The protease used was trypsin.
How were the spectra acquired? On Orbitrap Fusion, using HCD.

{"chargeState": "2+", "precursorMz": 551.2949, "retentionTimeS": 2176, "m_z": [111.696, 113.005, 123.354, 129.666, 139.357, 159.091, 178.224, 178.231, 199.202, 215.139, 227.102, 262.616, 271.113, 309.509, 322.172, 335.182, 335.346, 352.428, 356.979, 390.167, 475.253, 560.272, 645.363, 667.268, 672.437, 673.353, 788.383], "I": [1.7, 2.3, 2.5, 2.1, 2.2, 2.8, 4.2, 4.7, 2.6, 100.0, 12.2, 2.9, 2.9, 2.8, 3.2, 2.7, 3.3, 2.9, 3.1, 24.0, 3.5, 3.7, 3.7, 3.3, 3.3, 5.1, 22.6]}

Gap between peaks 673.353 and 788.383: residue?
It works out to 115.030, which fits aspartate (D) (residue mass 115.027).

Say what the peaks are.
215.139 y2, 390.167 b3, 788.383 b7, 227.102 b2, 673.353 b6, 645.363 a6, 560.272 b5

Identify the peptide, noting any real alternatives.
{"PEYLGLDVPV": "99%"}